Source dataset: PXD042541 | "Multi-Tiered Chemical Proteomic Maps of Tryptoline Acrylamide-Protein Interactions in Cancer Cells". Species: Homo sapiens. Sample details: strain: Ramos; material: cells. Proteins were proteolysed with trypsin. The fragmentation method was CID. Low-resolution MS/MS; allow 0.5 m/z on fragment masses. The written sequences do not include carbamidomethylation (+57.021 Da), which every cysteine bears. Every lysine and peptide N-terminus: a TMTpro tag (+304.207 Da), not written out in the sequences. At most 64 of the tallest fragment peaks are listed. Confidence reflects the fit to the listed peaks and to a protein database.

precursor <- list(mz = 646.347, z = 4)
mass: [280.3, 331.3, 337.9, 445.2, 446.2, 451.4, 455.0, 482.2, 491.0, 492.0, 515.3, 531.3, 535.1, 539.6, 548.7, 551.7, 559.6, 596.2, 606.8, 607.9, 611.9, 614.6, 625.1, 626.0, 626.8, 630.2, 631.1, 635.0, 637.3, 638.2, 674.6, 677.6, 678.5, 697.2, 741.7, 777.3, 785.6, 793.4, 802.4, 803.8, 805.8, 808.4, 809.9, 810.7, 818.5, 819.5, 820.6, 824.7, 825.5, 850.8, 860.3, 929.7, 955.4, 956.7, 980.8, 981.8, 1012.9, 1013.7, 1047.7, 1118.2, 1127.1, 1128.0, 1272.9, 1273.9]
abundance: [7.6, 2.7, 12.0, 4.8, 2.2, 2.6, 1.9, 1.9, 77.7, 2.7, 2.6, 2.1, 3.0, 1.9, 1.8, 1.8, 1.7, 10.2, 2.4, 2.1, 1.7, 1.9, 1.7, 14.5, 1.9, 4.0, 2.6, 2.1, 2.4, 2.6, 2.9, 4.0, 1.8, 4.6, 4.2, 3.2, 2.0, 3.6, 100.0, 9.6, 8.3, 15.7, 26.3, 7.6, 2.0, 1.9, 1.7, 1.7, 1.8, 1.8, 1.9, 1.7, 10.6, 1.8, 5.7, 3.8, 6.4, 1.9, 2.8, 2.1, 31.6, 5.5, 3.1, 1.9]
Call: RVSFADPIYQAGLADDIDRR (99%)
Mods: only the fixed ones
Molecular formula: C107[13C]7H181N31[15N]2O35
Share of listed intensity explained: 60%
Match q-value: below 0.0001
Protein: Telomere-associated protein RIF1 (RIF1, Q5UIP0)
Location: 2203-2222
Protein's organism: Homo sapiens
Precursor neutral mass: 2581.359 Da
Order not shown by the fragments: R1-D6, P7-I8, A11-G12, L13-D15, I17-D18
Assignments: y2+ = 331.3 | y4++ = 280.3 | y5++ = 337.9 | y14++ = 802.4 | y14+++ = 535.1 | b6++ = 491.0 | b8++ = 596.2 | b9++ = 677.6 | b10++ = 741.7 | b12++ = 805.8 | b18++ = 1127.1 | b19+++ = 803.8 | b15++ or y8-H2O+ = 955.4